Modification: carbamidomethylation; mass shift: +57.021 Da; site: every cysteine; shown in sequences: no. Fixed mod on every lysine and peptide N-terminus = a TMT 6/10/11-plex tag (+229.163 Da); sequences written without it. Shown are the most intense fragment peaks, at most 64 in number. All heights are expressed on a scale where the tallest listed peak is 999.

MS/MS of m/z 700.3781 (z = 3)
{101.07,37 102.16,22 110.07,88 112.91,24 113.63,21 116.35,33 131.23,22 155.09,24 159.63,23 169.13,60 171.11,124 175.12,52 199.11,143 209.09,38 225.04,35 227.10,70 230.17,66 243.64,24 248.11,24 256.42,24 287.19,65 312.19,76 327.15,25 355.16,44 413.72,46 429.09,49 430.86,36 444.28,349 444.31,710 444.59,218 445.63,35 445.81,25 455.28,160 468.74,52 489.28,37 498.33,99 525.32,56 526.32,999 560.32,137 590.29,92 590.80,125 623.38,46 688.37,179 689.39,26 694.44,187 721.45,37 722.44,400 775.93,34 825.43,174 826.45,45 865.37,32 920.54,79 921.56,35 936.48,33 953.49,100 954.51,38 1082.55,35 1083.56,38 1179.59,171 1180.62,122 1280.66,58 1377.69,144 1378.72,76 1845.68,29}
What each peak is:
y1 +R 175.12
y4 +VNT 489.28
y5 +A 560.32
y6 +Q 688.37
y7 +H 825.43
y8 +Q 953.49
y10 +PE 1179.59
y10++ 590.29
y12 +PT 1377.69
b1 +G 287.19
b3 +PA 455.28
b4 +A 526.32
b5 +P 623.38
b6 +V 722.44
b8 +PT 920.54
y8-NH3++ 468.74
b17-NH3++ 954.51
a4 498.33
a6 694.44
AV internal 171.11
PT internal 199.11
PE-H2O internal 209.09
PE internal 227.10
PEQ internal 355.16
imm Q 101.07
imm H 110.07
whole tag 230.17
y10++ isotope 590.80
Top hit: GPAAPVPTPEQHQAVNTR (0.99)
Modified residues: only the fixed ones; Formula: C88[13C]4H148N27[15N]O28; Calculated mass: 2098.1122 Da; Error: +0.1 ppm; Explained intensity: 61%; Backbone bonds with an ion: 12 of 17; Observed mass: 2098.112 Da; Stretches of unproven order: P2-A3, P7-T8, P9-E10, V15-T17

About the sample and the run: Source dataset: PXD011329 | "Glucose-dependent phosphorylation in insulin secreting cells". The material is from Rattus norvegicus. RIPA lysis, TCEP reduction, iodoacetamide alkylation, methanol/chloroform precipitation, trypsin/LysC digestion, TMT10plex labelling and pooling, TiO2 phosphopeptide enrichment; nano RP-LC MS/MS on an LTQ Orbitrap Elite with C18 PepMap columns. Proteins were subjected to digestion with trypsin. Acquisition was done on LTQ Orbitrap Elite.